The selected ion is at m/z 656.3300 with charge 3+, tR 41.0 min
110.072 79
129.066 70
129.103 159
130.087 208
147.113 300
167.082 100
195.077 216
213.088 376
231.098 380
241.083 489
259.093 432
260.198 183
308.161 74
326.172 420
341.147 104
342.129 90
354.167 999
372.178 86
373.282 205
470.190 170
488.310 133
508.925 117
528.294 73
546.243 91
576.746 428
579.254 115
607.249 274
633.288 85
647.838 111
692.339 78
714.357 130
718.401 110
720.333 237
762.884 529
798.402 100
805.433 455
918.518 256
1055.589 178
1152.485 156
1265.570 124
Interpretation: EELAPDQ(+0.98)QHLSTEDLIK 55% or EELAPDQQ(+0.98)HLSTEDLIK 45%
Source protein: Centrosomal protein of 76 kDa (CEP76, Q8TAP6) | Protein's organism: Homo sapiens
Peaks accounted for for the first candidate:
110.072 79 imm H
129.066 70 n/a
129.103 159 y1-H2O
130.087 208 y1-NH3
147.113 300 y1
167.082 100 n/a
195.077 216 n/a
213.088 376 int. PD
231.098 380 a2
241.083 489 b2-H2O
259.093 432 b2
260.198 183 y2
308.161 74 n/a
326.172 420 n/a
341.147 104 n/a
342.129 90 int. PDQ(+0.98)
354.167 999 b3-H2O
372.178 86 b3
373.282 205 y3
470.190 170 int. PDQ(+0.98)Q
488.310 133 y4
508.925 117 n/a
528.294 73 y9^2
546.243 91 n/a
576.746 428 n/a
579.254 115 n/a
607.249 274 int. PDQ(+0.98)QH
633.288 85 n/a
647.838 111 y11-H2O^2
692.339 78 n/a
714.357 130 y12^2
718.401 110 y6
720.333 237 int. PDQ(+0.98)QHL
762.884 529 y13^2
798.402 100 y14^2
805.433 455 y7
918.518 256 y8
1055.589 178 n/a
1152.485 156 n/a
1265.570 124 n/a

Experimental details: The sample originates from Homo sapiens. The digestion used trypsin. Fragmentation was carried out by HCD.